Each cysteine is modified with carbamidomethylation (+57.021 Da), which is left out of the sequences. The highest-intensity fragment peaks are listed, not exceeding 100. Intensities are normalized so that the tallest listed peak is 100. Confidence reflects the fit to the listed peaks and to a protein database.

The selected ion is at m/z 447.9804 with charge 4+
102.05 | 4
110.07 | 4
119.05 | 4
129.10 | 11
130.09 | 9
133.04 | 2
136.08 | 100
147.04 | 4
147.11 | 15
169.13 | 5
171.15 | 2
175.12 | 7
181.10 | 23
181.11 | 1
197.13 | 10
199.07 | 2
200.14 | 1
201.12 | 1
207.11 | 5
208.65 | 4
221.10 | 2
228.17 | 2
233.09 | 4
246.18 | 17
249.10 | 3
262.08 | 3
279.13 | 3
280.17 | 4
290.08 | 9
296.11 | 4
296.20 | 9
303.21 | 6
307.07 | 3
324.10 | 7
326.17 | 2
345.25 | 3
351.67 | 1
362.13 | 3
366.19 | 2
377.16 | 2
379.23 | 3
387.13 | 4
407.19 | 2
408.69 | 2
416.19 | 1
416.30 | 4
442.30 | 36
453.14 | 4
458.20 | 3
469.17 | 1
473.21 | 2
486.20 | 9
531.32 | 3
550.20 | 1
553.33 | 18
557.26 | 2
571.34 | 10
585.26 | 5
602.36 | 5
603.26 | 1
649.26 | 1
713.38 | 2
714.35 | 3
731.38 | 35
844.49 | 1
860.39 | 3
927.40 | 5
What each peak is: a1 (102.05); imm(H) (110.07); y1 (175.12); y3-17(2+) (200.14); y3(2+) (208.65); b2-18 (249.10); y2 (303.21); b6(2+) (351.67); b3-18 (377.16); b7-18(2+) (407.19); b7(2+) (416.19); y3 (416.30); b8(2+) (473.21); y4 (531.32); y5 (602.36); b5 (603.26); y7 (844.49); b8-18 (927.40)
Best candidate: EHQAHVENLEADIKR
Certainty: 90%
Competing matches: n/a
Error: +0.6 ppm
Share of listed intensity explained: 12%
Bonds covered: 9 of 14
Measured neutral mass: 1787.892 Da
Residues the ladder does not order: E1-H5, L9-E10

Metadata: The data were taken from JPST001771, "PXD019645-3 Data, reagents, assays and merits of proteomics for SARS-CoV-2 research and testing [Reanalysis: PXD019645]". The sample: material: cells. Digestion protease: trypsin. Tandem mass spectra were obtained on Orbitrap Fusion Lumos.